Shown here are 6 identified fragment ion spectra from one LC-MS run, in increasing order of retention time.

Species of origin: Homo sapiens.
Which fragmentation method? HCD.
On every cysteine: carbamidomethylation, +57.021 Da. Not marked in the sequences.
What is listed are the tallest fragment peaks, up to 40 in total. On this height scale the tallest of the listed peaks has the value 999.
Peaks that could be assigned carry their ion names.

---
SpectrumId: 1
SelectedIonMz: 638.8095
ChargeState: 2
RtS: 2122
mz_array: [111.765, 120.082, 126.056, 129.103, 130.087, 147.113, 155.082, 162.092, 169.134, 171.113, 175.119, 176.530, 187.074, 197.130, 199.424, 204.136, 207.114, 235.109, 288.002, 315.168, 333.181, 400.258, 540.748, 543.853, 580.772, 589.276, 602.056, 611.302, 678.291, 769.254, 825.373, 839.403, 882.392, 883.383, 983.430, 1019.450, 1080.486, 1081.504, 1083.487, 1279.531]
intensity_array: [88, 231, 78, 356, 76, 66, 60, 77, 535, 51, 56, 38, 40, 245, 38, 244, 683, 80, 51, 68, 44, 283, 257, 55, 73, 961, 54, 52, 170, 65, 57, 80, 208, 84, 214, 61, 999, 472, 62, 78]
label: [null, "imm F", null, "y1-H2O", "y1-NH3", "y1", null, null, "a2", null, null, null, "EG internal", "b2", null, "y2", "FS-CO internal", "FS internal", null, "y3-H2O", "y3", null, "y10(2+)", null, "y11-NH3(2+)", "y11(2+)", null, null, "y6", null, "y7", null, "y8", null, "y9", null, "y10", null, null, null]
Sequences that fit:
* VPPTGFSEEEGK [99%]
PTMs: none
Protein: Brevican core protein (BCAN, Q96GW7)

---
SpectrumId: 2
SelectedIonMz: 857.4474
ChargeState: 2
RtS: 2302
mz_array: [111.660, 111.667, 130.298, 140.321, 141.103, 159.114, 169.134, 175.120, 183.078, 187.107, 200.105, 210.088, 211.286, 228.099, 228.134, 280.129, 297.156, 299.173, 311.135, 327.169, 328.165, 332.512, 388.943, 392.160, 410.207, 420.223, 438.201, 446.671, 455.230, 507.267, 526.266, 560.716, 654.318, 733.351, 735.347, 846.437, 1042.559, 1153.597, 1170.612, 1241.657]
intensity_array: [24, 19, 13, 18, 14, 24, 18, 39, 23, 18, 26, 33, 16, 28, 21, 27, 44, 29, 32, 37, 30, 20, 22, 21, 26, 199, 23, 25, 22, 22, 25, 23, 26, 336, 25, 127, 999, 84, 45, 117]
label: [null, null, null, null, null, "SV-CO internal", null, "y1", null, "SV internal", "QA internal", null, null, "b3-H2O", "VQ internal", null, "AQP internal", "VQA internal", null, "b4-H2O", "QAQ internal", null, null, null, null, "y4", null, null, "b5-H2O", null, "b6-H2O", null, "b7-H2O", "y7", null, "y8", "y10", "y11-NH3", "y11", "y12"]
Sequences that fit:
* GTSVQAQPVLPTDSASR [90%]
PTMs: none
Protein: Brevican core protein (BCAN, Q96GW7)

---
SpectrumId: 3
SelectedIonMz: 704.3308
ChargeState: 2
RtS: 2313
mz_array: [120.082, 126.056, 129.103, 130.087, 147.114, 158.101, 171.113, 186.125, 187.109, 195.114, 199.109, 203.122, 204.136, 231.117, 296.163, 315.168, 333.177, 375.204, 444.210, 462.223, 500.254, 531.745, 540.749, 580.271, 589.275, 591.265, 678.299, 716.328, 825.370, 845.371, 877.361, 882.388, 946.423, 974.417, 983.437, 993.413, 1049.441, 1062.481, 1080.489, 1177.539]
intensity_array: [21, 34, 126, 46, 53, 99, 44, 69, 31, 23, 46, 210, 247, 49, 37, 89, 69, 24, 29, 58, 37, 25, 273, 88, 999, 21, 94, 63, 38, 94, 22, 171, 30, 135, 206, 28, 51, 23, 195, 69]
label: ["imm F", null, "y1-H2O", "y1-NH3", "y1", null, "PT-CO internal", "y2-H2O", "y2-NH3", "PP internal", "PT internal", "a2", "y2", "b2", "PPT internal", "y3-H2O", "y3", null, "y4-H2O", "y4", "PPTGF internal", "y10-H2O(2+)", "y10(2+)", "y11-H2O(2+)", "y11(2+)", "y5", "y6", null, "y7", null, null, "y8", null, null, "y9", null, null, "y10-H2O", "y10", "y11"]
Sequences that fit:
* MVPPTGFSEEEGK [99%]
PTMs: none
Protein: Brevican core protein (BCAN, Q96GW7)

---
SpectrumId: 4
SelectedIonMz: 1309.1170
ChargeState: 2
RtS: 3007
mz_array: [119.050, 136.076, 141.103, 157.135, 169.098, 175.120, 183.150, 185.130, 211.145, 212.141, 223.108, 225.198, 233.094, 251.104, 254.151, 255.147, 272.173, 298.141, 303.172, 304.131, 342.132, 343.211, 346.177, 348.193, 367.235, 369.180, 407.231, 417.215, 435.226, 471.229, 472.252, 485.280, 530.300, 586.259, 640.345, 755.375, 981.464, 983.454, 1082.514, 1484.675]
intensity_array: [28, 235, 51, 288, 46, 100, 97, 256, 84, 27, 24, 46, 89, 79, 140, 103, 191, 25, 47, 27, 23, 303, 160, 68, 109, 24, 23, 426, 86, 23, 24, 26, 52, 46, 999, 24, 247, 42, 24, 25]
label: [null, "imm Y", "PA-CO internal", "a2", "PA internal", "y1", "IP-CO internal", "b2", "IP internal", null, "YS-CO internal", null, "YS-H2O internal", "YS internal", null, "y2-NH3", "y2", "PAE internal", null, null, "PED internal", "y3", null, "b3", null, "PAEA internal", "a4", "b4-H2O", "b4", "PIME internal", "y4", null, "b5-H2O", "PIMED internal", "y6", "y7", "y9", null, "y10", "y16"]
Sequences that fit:
* AIYSIPIMEDGGGGSSTPEDPAEAPR [90%]
PTMs: none
Protein: Brevican core protein (BCAN, Q96GW7)

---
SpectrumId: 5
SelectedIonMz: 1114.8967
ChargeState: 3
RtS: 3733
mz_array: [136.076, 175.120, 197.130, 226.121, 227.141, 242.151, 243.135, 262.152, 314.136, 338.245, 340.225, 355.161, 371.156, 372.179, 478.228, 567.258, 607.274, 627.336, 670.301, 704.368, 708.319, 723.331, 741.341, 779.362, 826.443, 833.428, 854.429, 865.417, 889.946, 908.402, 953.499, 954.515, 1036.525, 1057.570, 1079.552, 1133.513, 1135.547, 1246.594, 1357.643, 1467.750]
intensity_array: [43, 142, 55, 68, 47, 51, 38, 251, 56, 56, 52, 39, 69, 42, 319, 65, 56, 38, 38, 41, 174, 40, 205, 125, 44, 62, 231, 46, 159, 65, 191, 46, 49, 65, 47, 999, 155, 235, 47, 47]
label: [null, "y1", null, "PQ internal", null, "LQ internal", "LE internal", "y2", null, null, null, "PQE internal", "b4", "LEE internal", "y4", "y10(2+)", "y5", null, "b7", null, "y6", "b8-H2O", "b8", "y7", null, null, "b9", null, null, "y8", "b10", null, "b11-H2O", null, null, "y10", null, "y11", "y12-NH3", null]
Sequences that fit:
* PASDGLEAIVTVTETLEELQLPQEATESESR [90%]
PTMs: none
Protein: Brevican core protein (BCAN, Q96GW7)

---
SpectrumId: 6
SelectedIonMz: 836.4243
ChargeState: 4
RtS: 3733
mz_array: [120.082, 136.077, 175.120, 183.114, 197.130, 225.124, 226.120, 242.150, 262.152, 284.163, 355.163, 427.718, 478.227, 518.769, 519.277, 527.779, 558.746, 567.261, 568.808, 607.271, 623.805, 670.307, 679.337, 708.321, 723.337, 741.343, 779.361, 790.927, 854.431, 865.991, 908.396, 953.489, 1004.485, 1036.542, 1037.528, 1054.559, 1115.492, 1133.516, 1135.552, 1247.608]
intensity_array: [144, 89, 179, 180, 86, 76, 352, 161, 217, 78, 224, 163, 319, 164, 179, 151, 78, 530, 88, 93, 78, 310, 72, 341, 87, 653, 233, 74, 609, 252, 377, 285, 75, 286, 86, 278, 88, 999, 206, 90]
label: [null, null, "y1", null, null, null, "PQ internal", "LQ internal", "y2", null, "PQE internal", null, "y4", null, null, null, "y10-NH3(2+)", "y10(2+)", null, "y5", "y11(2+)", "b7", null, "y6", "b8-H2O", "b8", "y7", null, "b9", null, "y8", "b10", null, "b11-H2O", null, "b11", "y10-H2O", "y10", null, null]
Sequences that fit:
* PASDGLEAIVTVTETLEELQLPQEATESESR [90%]
PTMs: none
Protein: Brevican core protein (BCAN, Q96GW7)